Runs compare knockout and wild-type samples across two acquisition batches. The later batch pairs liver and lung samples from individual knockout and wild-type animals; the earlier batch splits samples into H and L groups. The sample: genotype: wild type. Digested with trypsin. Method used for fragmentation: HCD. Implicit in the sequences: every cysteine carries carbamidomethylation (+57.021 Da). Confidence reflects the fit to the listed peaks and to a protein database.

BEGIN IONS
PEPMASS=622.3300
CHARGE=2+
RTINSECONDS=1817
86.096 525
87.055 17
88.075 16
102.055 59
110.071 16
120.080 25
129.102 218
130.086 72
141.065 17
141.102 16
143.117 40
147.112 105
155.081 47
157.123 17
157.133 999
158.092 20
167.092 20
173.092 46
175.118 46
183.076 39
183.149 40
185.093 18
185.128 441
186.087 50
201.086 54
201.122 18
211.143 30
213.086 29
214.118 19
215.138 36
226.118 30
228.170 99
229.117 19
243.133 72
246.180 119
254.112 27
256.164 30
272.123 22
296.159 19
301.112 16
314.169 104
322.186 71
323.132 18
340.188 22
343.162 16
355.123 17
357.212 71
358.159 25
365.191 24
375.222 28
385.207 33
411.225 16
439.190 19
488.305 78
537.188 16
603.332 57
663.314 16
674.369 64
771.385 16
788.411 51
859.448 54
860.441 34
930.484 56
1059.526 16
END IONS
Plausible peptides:
1. ALEAANADLEVK 0.60
2. ALEAANGELEVK 0.35
Marked peaks for the leading candidate: imm(L/I) (86.096) | imm(N) (87.055) | imm(E) (102.055) | y1-H2O (129.102) | y1-NH3 (130.086) | y1 (147.112) | a2 (157.133) | int. AN-CO (158.092) | int. EA-CO (173.092) | int. EA-H2O (183.076) | b2 (185.128) | int. AN (186.087) | int. EA (201.086) | int. DL-CO (201.122) | int. LE-CO (215.138) | y2-H2O (228.170) | int. DL (229.117) | int. LE (243.133) | y2 (246.180) | int. EAA-H2O (254.112) | int. EAA (272.123) | b3-H2O (296.159) | int. NAD (301.112) | b3 (314.169) | y3-H2O (357.212) | int. DLE (358.159) | y3 (375.222) | b4 (385.207) | y4 (488.305) | y5 (603.332) | y6 (674.369) | y7-NH3 (771.385) | y7 (788.411) | y8 (859.448) | y9 (930.484) | y10 (1059.526)